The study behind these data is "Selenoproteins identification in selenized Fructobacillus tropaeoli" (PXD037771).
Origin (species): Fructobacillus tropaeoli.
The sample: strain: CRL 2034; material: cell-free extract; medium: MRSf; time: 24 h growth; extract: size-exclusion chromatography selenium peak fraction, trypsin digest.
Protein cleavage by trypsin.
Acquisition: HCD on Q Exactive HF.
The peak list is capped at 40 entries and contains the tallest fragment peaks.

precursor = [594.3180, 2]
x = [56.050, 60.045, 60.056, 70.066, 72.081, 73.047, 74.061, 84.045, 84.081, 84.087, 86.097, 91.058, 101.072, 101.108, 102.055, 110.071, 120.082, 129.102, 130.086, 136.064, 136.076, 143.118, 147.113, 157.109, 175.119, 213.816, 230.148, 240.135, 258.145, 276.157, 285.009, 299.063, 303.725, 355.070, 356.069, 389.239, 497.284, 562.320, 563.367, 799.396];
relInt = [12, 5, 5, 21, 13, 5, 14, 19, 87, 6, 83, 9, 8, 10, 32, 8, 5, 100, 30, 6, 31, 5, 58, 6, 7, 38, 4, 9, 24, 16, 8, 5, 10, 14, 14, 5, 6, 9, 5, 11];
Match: EREEALALEK
Certainty: strong
Mods: none
Molecular formula: C50H86N14O19
Monoisotopic mass: 1186.6194 Da
Error: +1.8 ppm
Matched intensity: 62%
Protein: Membrane protein insertase YidC (yidC, A0ABN9YWA0)
Location: 255-264
Precursor neutral mass: 1186.621 Da
Order not shown by the fragments: E1-A7
Fragment annotation:
| m/z | ion |
|---|---|
| 84.045 | imm E-H2O |
| 84.081 | imm K-NH3 |
| 86.097 | imm L/I |
| 101.108 | imm K |
| 102.055 | a1 |
| 129.102 | y1-H2O |
| 130.086 | y1-NH3 |
| 147.113 | y1 |
| 258.145 | y2-H2O |
| 276.157 | y2 |
| 389.239 | y3 |
| 799.396 | b7 |